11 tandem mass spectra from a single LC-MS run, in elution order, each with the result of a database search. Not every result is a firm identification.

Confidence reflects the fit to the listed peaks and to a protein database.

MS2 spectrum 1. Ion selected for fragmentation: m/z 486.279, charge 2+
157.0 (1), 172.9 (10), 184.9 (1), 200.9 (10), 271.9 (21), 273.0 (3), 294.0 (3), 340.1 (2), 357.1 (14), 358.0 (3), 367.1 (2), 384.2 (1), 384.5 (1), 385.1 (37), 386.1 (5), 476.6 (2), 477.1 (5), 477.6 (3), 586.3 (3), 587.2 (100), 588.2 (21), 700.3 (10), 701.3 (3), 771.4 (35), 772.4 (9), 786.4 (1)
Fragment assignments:
  587.2 y6
  294.0 y6(2+)
  700.3 y7
  771.4 y8
  200.9 b2
  271.9 b3
  385.1 b4
  367.1 b4-18
  172.9 a2
  357.1 a4
  477.1 precursor-18(2+)
  588.2 y6 M+1
  701.3 y7 M+1
  772.4 y8 M+1
Matches:
1. SLAIPAGSQK: likely, 80%

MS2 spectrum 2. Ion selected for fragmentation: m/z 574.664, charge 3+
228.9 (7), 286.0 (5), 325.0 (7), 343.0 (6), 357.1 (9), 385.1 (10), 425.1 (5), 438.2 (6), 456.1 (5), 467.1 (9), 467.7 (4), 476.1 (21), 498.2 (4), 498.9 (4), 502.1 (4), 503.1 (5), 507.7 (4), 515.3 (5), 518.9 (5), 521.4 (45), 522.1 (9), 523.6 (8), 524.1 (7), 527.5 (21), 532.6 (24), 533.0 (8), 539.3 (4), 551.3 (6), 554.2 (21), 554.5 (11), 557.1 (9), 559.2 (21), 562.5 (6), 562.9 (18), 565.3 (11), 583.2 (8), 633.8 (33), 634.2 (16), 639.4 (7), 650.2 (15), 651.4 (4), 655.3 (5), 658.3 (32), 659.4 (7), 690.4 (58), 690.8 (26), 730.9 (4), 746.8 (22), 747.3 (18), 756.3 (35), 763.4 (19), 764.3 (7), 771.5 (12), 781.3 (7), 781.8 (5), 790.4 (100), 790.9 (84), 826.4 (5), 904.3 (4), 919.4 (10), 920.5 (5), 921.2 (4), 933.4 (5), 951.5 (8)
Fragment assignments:
  357.1 y3
  559.2 y5
  658.3 y6
  771.5 y7
  583.2 y10(2+)
  633.8 y11(2+)
  690.4 y12(2+)
  746.8 y13(2+)
  790.4 y14(2+)
  527.5 y14(3+)
  343.0 b4
  456.1 b5
  557.1 b6
  951.5 b9
  476.1 b9(2+)
  532.6 b10(2+)
  438.2 b5-18
  539.3 b6-18
  467.1 b9-18(2+)
  659.4 y6 M+1
Matches:
1. AASLITHEQIVTTLPK: confident, 99%
Chemical formula: C77H132N20O24 | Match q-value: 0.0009 | Residues the ladder does not order: H7-Q9, L14-K16

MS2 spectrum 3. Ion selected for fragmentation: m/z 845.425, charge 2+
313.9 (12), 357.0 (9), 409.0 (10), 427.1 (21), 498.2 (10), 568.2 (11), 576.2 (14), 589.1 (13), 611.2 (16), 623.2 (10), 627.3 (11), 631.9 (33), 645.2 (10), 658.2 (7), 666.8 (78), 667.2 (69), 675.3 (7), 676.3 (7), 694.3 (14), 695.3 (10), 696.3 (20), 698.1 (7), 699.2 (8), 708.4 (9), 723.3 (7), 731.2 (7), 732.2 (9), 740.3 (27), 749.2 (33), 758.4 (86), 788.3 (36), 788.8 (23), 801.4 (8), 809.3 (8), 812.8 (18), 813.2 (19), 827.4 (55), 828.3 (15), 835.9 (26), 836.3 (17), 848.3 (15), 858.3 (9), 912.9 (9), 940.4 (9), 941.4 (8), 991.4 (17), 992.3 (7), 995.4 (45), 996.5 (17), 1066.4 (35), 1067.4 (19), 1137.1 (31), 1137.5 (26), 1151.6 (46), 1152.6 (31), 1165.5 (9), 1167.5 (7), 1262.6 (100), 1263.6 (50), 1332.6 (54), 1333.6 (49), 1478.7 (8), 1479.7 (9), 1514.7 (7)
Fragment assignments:
  589.1 y6
  749.2 y7
  848.3 y8
  995.4 y9
  498.2 y9(2+)
  1066.4 y10
  1165.5 y11
  1262.6 y12
  631.9 y12(2+)
  696.3 y13(2+)
  1478.7 y14
  788.3 y15(2+)
  427.1 b4
  623.2 b6
  694.3 b7
  940.4 b9
  1514.7 b15
  731.2 y7-18
  732.2 y7-17
  409.0 b4-18
  835.9 precursor-18(2+)
  996.5 y9 M+1
  1067.4 y10 M+1
  1263.6 y12 M+1
  1479.7 y14 M+1
Matches:
1. LPSEPVAFVC[Carbamidomethyl]NAATGR selected as M+1: confident, 99%
Chemical formula: C73H117N21O23S | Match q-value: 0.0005 | Residues the ladder does not order: N11-G15

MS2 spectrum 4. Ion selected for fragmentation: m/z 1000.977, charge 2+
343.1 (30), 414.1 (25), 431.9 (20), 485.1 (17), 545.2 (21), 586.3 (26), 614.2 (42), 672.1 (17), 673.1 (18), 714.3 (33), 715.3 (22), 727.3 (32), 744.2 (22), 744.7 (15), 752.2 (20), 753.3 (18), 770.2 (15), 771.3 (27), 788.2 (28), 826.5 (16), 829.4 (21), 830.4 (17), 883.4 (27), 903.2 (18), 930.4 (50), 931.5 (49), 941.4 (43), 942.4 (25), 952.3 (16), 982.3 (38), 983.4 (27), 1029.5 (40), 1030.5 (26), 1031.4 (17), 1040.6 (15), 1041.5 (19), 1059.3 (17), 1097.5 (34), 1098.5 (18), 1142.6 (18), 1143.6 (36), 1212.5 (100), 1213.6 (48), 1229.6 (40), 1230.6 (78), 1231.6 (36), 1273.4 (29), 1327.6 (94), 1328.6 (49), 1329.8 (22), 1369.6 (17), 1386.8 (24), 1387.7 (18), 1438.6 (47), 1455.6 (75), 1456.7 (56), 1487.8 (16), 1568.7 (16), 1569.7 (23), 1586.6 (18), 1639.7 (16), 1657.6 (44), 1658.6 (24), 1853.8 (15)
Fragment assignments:
  343.1 y3
  485.1 y5
  614.2 y6
  727.3 y7
  826.5 y8
  941.4 y9
  1040.6 y10
  1097.5 y11
  1212.5 y12
  1327.6 y13
  1455.6 y14
  1568.7 y15
  431.9 b4
  545.2 b5
  673.1 b6
  788.2 b7
  903.2 b8
  1059.3 b10
  1273.4 b12
  1586.6 b15
  1657.6 b16
  1853.8 b18
  770.2 b7-18
  771.3 b7-17
  414.1 y4 or b4-18
  942.4 y9 M+1
  1098.5 y11 M+1
  1213.6 y12 M+1
  1328.6 y13 M+1
  1456.7 y14 M+1
  1658.6 b16 M+1
Matches:
1. SDNDIQDN[Deamidated]GVDVIEAAPVK selected as M+1: probable, 90%
Chemical formula: C83H134N22O35 | Residues the ladder does not order: S1-D4, P17-V18

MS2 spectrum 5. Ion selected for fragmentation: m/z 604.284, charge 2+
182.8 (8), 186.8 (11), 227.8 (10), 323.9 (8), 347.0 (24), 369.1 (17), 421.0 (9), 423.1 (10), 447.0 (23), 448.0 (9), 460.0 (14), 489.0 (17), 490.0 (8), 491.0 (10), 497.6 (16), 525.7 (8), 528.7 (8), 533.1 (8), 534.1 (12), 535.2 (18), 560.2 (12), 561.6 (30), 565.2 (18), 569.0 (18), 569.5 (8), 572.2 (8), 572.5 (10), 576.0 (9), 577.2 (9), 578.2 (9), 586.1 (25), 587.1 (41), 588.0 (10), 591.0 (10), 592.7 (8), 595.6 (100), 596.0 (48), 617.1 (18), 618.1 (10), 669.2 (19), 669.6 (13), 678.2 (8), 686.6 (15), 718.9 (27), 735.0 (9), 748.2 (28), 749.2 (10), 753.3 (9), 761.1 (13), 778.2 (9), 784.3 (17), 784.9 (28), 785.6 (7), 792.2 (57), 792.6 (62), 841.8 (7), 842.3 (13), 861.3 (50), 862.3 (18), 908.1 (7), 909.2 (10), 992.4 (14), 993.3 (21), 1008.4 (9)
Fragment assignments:
  447.0 y5
  560.2 y6
  617.1 y7
  748.2 y8
  861.3 y9
  347.0 b2
  460.0 b3
  591.0 b4
  761.1 b6
  595.6 precursor-18(2+)
  596.0 precursor-17(2+)
  448.0 y5 M+1
  749.2 y8 M+1
  862.3 y9 M+1
Matches:
1. WC[Carbamidomethyl]IMGIN[Deamidated]GAGK: probable, 85%
Chemical formula: C52H82N14O15S2 | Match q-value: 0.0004 | Residues the ladder does not order: W1-C2, N7-K11

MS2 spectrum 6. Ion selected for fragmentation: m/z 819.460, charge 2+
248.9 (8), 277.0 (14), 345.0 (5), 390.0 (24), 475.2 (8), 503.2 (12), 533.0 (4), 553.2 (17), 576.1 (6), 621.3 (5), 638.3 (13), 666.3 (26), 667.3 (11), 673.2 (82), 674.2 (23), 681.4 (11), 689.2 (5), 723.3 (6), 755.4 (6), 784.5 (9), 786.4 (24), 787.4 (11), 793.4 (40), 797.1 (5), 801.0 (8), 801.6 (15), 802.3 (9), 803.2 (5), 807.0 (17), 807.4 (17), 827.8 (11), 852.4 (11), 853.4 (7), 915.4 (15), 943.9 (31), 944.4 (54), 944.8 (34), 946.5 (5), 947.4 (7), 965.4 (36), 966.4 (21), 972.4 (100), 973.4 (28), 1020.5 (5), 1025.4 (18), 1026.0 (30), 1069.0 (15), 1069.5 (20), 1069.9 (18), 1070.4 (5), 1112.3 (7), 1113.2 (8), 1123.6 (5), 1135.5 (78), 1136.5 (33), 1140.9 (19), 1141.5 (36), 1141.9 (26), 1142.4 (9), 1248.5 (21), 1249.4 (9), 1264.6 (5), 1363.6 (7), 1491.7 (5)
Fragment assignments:
  475.2 y4
  576.1 y5
  673.2 y6
  786.4 y7
  915.4 y8
  972.4 y9
  1135.5 y10
  1248.5 y11
  681.4 y12(2+)
  277.0 b2
  390.0 b3
  503.2 b4
  666.3 b5
  723.3 b6
  852.4 b7
  965.4 b8
  1264.6 b11
  1363.6 b12
  1491.7 b13
  947.4 b8-18
  248.9 a2
  638.3 a5
  667.3 b5 M+1
  674.2 y6 M+1
  787.4 y7 M+1
  853.4 b7 M+1
  966.4 b8 M+1
  973.4 y9 M+1
  1136.5 y10 M+1
  1249.4 y11 M+1
Matches:
1. YLLLYGELPTTVQK: confident, 99%
Chemical formula: C78H124N16O22 | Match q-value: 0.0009 | Residues the ladder does not order: Y1-L2

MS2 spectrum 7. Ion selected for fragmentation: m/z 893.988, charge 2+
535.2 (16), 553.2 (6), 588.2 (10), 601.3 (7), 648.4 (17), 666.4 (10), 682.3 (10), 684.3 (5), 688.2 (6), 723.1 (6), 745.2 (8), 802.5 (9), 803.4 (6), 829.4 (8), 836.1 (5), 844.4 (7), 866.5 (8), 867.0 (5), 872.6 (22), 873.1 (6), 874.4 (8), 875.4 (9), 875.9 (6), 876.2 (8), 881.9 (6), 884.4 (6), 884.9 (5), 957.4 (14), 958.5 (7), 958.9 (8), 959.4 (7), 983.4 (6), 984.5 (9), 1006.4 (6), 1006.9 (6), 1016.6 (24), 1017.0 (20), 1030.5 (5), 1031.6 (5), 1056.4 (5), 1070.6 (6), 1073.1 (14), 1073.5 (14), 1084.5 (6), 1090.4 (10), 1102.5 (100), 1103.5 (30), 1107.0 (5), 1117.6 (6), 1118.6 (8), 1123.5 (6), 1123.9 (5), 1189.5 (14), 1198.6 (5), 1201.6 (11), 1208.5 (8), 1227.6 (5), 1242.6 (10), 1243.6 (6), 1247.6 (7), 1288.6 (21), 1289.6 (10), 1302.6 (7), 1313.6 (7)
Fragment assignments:
  688.2 y6
  745.2 y7
  1102.5 y10
  1201.6 y11
  1288.6 y12
  684.3 b7
  1227.6 b12
  1084.5 y10-18
  666.4 b7-18
  1103.5 y10 M+1
  1289.6 y12 M+1
Matches:
1. LVATISVPFIGEATPDR selected as M+1: likely, 75%

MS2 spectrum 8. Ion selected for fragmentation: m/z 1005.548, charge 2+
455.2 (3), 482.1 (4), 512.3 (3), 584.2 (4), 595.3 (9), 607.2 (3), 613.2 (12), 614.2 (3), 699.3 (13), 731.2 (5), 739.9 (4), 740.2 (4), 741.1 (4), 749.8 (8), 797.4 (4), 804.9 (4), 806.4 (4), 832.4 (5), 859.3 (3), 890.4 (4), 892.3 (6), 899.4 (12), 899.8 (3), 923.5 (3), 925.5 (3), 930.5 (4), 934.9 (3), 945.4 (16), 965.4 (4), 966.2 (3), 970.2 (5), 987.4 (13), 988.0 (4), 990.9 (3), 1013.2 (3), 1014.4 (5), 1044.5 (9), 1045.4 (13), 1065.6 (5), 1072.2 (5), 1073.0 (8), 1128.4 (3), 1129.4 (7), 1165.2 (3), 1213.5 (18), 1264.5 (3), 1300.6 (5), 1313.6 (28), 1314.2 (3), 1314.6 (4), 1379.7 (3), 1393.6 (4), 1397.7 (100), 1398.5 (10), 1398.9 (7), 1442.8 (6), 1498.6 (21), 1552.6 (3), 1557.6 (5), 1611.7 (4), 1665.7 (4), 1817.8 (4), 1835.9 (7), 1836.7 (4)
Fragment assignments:
  930.5 y8
  1045.4 y9
  1213.5 y11
  1300.6 y12
  1397.7 y13
  699.3 y13(2+)
  1498.6 y14
  749.8 y14(2+)
  1611.7 y15
  806.4 y15(2+)
  899.4 y16(2+)
  613.2 b5
  797.4 b7
  965.4 b9
  1552.6 b14
  1665.7 b15
  1835.9 b17
  1379.7 y13-18
  595.3 b5-18
  1817.8 b17-18
  614.2 b5 M+1
  1398.5 y13 M+1
  1836.7 b17 M+1
Matches:
1. IVWLTPSPAN[Deamidated]NTWALAVR: likely, 80%
2. IVWLTPSPANN[Deamidated]TWALAVR: unlikely, 15%

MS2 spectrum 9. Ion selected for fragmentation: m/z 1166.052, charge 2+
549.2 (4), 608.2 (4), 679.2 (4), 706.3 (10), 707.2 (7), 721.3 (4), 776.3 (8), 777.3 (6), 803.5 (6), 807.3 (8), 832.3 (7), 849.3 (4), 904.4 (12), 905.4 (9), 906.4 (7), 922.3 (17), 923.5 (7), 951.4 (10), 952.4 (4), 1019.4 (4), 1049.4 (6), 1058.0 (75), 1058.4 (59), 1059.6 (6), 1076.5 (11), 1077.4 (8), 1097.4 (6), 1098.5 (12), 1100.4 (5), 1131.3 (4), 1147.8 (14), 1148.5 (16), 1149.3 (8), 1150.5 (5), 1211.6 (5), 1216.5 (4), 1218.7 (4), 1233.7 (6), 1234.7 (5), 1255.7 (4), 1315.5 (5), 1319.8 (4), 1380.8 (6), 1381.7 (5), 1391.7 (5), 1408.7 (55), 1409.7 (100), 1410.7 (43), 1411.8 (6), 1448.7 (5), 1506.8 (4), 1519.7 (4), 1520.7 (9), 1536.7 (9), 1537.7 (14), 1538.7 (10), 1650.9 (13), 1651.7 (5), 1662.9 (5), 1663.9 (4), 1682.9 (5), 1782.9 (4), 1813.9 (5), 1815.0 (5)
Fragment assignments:
  549.2 y4
  721.3 y6
  951.4 y8
  1098.5 y9
  1211.6 y10
  1409.7 y12
  1537.7 y13
  1650.9 y14
  1813.9 y15
  1058.0 y18(2+)
  922.3 b8
  1019.4 b9
  1233.7 b11
  1380.8 b12
  1782.9 b16
  832.3 y7-18
  1391.7 y12-18
  1519.7 y13-18
  1520.7 y13-17
  776.3 b7-18
  904.4 b8-18
  1216.5 b11-17
  923.5 b8 M+1
  952.4 y8 M+1
  1234.7 b11 M+1
  1381.7 b12 M+1
  1410.7 y12 M+1
  1538.7 y13 M+1
  1651.7 y14 M+1
  1815.0 y15 M+1
Matches:
1. DTPGFYLQPTLFTEATN[Deamidated]QMR: likely, 75%
2. DTPGFYLQPTLFTEATNQ[Deamidated]MR: unlikely, 20%

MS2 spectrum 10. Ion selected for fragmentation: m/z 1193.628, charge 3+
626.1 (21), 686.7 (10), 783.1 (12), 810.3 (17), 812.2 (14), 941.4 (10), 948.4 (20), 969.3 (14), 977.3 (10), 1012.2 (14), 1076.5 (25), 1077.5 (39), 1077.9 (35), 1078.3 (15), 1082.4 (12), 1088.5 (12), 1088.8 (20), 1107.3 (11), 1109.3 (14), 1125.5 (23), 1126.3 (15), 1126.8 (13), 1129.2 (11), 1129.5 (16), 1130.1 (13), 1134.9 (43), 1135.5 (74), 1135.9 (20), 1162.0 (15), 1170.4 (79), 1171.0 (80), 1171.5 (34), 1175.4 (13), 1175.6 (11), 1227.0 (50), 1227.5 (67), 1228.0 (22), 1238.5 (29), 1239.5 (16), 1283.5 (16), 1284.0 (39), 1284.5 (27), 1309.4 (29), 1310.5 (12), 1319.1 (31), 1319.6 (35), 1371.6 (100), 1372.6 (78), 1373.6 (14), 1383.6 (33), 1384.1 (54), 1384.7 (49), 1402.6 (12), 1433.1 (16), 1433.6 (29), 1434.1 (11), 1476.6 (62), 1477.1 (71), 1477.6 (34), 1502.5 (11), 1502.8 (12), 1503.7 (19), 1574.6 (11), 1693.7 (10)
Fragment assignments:
  1077.5 y11
  1503.7 y15
  1574.6 y16
  1077.9 y22(2+)
  1135.5 y23(2+)
  1171.0 y24(2+)
  1227.5 y25(2+)
  1284.0 y26(2+)
  1319.6 y27(2+)
  1384.1 y28(2+)
  1433.6 y29(2+)
  1477.1 y30(2+)
  1088.8 y33(3+)
  626.1 b6
  812.2 b8
  941.4 b9
  1125.5 b11
  1238.5 b12
  1309.4 b13
  1107.3 b11-18
  1693.7 a17
  686.7 y14(2+) or y21(3+)
  1012.2 b10 or y31-18(3+)
  1126.3 b11 M+1
  1239.5 b12 M+1
  1310.5 b13 M+1
Matches:
1. ISDPNVSVEALIADPAEIVAAMPVVGAPHAQ[Deamidated]IASPK: unlikely, 20%
2. ISDPNVSVEALIADPAEIVAAMPVVGAPHAQIASPK selected as M+1: unlikely, 15%
3. ISDPN[Deamidated]VSVEALIADPAEIVAAMPVVGAPHAQIASPK: unlikely, 5%

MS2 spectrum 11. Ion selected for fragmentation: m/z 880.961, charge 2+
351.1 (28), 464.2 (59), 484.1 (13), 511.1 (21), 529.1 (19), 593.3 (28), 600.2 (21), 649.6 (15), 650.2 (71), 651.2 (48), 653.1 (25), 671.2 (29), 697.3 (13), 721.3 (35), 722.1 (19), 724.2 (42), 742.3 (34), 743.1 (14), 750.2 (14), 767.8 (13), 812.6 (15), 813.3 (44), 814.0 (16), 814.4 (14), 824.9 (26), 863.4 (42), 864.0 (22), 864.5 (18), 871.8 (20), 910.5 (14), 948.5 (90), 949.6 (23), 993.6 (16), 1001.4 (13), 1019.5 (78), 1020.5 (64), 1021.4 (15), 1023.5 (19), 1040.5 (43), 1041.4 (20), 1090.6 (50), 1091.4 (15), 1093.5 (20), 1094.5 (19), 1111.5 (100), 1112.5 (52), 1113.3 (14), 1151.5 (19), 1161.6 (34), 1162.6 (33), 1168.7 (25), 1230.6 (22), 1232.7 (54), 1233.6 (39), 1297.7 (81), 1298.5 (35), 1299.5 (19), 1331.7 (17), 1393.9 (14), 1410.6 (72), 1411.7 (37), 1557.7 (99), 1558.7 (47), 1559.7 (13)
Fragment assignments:
  351.1 y3
  464.2 y4
  593.3 y5
  650.2 y6
  721.3 y7
  948.5 y9
  1019.5 y10
  1090.6 y11
  1161.6 y12
  1232.7 y13
  1331.7 y14
  529.1 b6
  600.2 b7
  671.2 b8
  742.3 b9
  813.3 b10
  1040.5 b12
  1111.5 b13
  1297.7 b15
  1410.6 b16
  1557.7 b17
  1001.4 y10-18
  1023.5 b12-17
  1093.5 b13-18
  1151.5 b14-17
  871.8 precursor-18(2+)
  722.1 y7 M+1
  743.1 b9 M+1
  949.6 y9 M+1
  1041.4 b12 M+1
  1112.5 b13 M+1
  1233.6 y13 M+1
  1298.5 b15 M+1
  1411.7 b16 M+1
  1558.7 b17 M+1
Matches:
1. N[Deamidated]TAAAVAAAANLAGELFGK: confident, 98%
Chemical formula: C77H125N21O26 | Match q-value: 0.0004 | Residues the ladder does not order: N1-A5, N11-L12, G18-K19

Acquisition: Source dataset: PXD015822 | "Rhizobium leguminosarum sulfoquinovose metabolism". Sampled organism(s): Rhizobium cf. leguminosarum. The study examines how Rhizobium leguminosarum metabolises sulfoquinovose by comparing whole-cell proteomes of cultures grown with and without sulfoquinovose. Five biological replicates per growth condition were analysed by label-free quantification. Sample details: material: whole cell lysate; treatment: sulfoquinovose. The sample was digested using trypsin. Which instrument and fragmentation? LTQ Orbitrap Elite and CID. Fragment tolerance: 0.5 m/z.